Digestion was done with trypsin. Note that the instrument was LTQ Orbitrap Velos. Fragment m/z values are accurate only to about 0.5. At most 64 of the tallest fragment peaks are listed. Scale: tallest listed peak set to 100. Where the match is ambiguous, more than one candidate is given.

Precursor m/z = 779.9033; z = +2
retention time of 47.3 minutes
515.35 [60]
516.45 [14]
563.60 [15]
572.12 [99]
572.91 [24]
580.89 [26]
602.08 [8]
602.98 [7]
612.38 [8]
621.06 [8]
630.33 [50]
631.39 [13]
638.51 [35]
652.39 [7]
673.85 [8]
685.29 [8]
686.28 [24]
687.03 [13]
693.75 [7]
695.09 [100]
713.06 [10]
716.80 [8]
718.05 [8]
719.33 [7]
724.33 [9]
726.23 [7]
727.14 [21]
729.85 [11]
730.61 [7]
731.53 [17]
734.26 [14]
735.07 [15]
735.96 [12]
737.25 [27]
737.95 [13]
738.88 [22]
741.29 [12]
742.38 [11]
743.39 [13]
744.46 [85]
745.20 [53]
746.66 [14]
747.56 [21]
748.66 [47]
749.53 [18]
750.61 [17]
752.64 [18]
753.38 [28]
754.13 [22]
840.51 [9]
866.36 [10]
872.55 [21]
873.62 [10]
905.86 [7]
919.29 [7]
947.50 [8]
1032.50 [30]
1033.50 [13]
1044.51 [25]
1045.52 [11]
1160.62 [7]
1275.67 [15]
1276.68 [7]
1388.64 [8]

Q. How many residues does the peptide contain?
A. 13 residues in total.

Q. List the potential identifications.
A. AVIDQC[+57.0215]NKDNILR (0.99)

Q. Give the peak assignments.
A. 515.35 [y(4)]; 516.45 [y(4) isotope]; 580.89 [y(9)++]; 612.38 [y(5)-H2O]; 630.33 [y(5)]; 631.39 [y(5) isotope]; 638.51 [y(10)++]; 695.09 [y(11)++]; 744.46 [y(12)++]; 872.55 [y(7)]; 873.62 [y(7) isotope]; 1032.50 [y(8)]; 1033.50 [y(8) isotope]; 1044.51 [b(9)]; 1045.52 [b(9) isotope]; 1160.62 [y(9)]; 1275.67 [y(10)]; 1276.68 [y(10) isotope]; 1388.64 [y(11)]

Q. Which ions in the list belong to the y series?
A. y4, y5, y7, y8, y9, y10, y11 and y12.

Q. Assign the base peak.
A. That's y(11)++ at m/z 695.09, in other words the last 11 residues (IDQCNKDNILR), charge 2+.

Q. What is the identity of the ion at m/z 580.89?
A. m/z 580.89 corresponds to y(9)++, i.e. the last 9 residues (QCNKDNILR), charge 2+.

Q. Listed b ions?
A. b9.